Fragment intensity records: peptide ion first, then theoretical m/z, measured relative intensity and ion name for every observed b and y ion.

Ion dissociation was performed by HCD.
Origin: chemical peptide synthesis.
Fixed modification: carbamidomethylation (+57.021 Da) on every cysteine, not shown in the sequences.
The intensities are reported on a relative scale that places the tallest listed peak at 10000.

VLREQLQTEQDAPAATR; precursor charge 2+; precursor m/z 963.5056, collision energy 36
mz:175.119 ab:2384 <y1> | mz:213.160 ab:555 <b2> | mz:276.167 ab:384 <y2> | mz:347.204 ab:407 <y3> | mz:369.261 ab:770 <b3> | mz:418.241 ab:215 <y4> | mz:515.294 ab:1730 <y5> | mz:549.301 ab:90 <b9²⁺> | mz:586.331 ab:10000 <y6> | mz:626.362 ab:548 <b5> |
mz:670.844 ab:306 <b11²⁺> | mz:701.358 ab:457 <y7> | mz:706.362 ab:70 <b12²⁺> | mz:739.446 ab:501 <b6> | mz:829.416 ab:923 <y8> | mz:857.429 ab:244 <y15²⁺> | mz:867.505 ab:705 <b7> | mz:913.971 ab:141 <y16²⁺> | mz:958.459 ab:537 <y9> | mz:968.552 ab:266 <b8> |
mz:1059.506 ab:1008 <y10> | mz:1097.595 ab:833 <b9> | mz:1187.565 ab:787 <y11> | mz:1225.654 ab:266 <b10> | mz:1300.649 ab:660 <y12> | mz:1340.680 ab:5459 <b11> | mz:1411.718 ab:1218 <b12> | mz:1428.708 ab:377 <y13> | mz:1557.750 ab:509 <y14> | mz:1579.807 ab:117 <b14> |
mz:1650.845 ab:158 <b15> | mz:1751.892 ab:136 <b16>

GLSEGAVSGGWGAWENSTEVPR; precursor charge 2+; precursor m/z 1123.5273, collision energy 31
mz:175.119 ab:1726 <y1> | mz:258.145 ab:708 <b3> | mz:272.172 ab:10000 <y2> | mz:371.240 ab:3931 <y3> | mz:500.283 ab:1080 <y4> | mz:515.246 ab:1812 <b6> | mz:601.330 ab:1780 <y5> | mz:614.314 ab:1020 <b7> | mz:688.362 ab:2045 <y6> | mz:802.405 ab:4626 <y7> |
mz:931.448 ab:3643 <y8> | mz:1117.527 ab:5405 <y9> | mz:1188.564 ab:3298 <y10> | mz:1245.586 ab:8745 <y11> | mz:1431.665 ab:2208 <y12> | mz:1488.687 ab:2729 <y13> | mz:1545.708 ab:6597 <y14> | mz:1632.740 ab:9565 <y15> | mz:1731.808 ab:2344 <y16>

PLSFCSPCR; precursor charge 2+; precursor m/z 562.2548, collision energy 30
mz:175.119 ab:467 <y1> | mz:211.144 ab:2469 <b2> | mz:298.176 ab:1249 <b3> | mz:335.150 ab:34 <y2> | mz:340.136 ab:59 <y5²⁺> | mz:413.670 ab:173 <y6²⁺> | mz:432.202 ab:721 <y3> | mz:445.245 ab:145 <b4> | mz:513.728 ab:139 <y8²⁺> | mz:519.234 ab:1265 <y4> |
mz:605.275 ab:112 <b5> | mz:679.265 ab:2140 <y5> | mz:692.307 ab:49 <b6> | mz:826.333 ab:2086 <y6> | mz:913.365 ab:10000 <y7> | mz:1026.450 ab:3284 <y8>

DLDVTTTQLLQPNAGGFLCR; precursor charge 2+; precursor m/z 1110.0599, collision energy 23
mz:175.119 ab:201 <y1> | mz:229.118 ab:86 <b2> | mz:335.150 ab:331 <y2> | mz:344.145 ab:676 <b3> | mz:443.214 ab:491 <b4> | mz:448.234 ab:271 <y3> | mz:544.261 ab:580 <b5> | mz:595.302 ab:181 <y4> | mz:645.309 ab:240 <b6> | mz:652.324 ab:214 <y5> |
mz:709.345 ab:743 <y6> | mz:737.385 ab:51 <y13²⁺> | mz:746.357 ab:266 <b7> | mz:780.382 ab:330 <y7> | mz:787.909 ab:50 <y14²⁺> | mz:874.415 ab:709 <b8> | mz:888.957 ab:107 <y16²⁺> | mz:894.425 ab:131 <y8> | mz:987.499 ab:2336 <b9> | mz:991.478 ab:10000 <y9> |
mz:1100.583 ab:1378 <b10> | mz:1119.536 ab:2927 <y10> | mz:1228.642 ab:854 <b11> | mz:1232.620 ab:1621 <y11> | mz:1345.704 ab:839 <y12> | mz:1473.763 ab:443 <y13> | mz:1510.775 ab:100 <b14> | mz:1574.811 ab:334 <y14> | mz:1675.858 ab:206 <y15> | mz:1776.906 ab:179 <y16>

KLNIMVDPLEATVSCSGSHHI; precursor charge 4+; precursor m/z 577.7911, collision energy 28
mz:132.102 ab:7134 <y1> | mz:136.078 ab:3120 <y3³⁺> | mz:242.186 ab:247 <b2> | mz:269.161 ab:402 <y2> | mz:356.229 ab:403 <b3> | mz:399.172 ab:252 <y7²⁺> | mz:406.220 ab:255 <y3> | mz:407.728 ab:553 <b7²⁺> | mz:442.688 ab:1379 <y8²⁺> | mz:456.255 ab:1902 <b8²⁺> |
mz:469.313 ab:1840 <b4> | mz:492.222 ab:1136 <y9²⁺> | mz:498.905 ab:2971 <y14³⁺> | mz:537.247 ab:422 <y15³⁺> | mz:542.746 ab:1394 <y10²⁺> | mz:550.273 ab:1005 <y5> | mz:577.318 ab:10000 <b10²⁺> | mz:578.264 ab:2610 <y11²⁺> | mz:600.354 ab:2930 <b5> | mz:637.305 ab:1403 <y6> |
mz:642.786 ab:3484 <y12²⁺> | mz:699.328 ab:553 <y13²⁺> | mz:699.422 ab:904 <b6> | mz:747.854 ab:3354 <y14²⁺> | mz:797.336 ab:945 <y7> | mz:805.367 ab:591 <y15²⁺> | mz:814.449 ab:4968 <b7> | mz:884.368 ab:2825 <y8> | mz:911.502 ab:1118 <b8> | mz:983.436 ab:648 <y9> |
mz:1084.484 ab:478 <y10> | mz:1155.521 ab:379 <y11>

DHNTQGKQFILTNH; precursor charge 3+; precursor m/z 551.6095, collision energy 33
mz:156.077 ab:10000 <y1> | mz:186.087 ab:77 <y3²⁺> | mz:242.629 ab:38 <y4²⁺> | mz:253.093 ab:6855 <b2> | mz:270.120 ab:2144 <y2> | mz:299.171 ab:90 <y5²⁺> | mz:327.136 ab:90 <b6²⁺> | mz:367.136 ab:1158 <b3> | mz:371.167 ab:2041 <y3> | mz:391.183 ab:167 <b7²⁺> |
mz:436.735 ab:70 <y7²⁺> | mz:455.212 ab:1013 <b8²⁺> | mz:468.184 ab:731 <b4> | mz:484.251 ab:2715 <y4> | mz:500.782 ab:124 <y8²⁺> | mz:528.747 ab:692 <b9²⁺> | mz:585.289 ab:321 <b10²⁺> | mz:593.322 ab:85 <y10²⁺> | mz:596.242 ab:583 <b5> | mz:597.336 ab:1125 <y5> |
mz:641.831 ab:67 <b11²⁺> | mz:643.846 ab:218 <y11²⁺> | mz:653.264 ab:591 <b6> | mz:692.354 ab:404 <b12²⁺> | mz:700.868 ab:406 <y12²⁺> | mz:744.404 ab:929 <y6> | mz:781.359 ab:522 <b7> | mz:872.462 ab:229 <y7> | mz:909.417 ab:69 <b8> | mz:1056.486 ab:51 <b9> |
mz:1057.579 ab:77 <y9>

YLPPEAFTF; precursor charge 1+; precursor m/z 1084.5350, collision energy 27
mz:166.086 ab:9 <y1> | mz:267.134 ab:29 <y2> | mz:277.155 ab:199 <b2> | mz:374.207 ab:54 <b3> | mz:414.202 ab:14 <y3> | mz:471.260 ab:23 <b4> | mz:485.239 ab:7 <y4> | mz:600.303 ab:48 <b5> | mz:614.282 ab:7 <y5> | mz:671.340 ab:300 <b6> |
mz:711.335 ab:349 <y6> | mz:808.388 ab:10000 <y7> | mz:818.408 ab:500 <b7> | mz:919.456 ab:234 <b8> | mz:921.472 ab:56 <y8>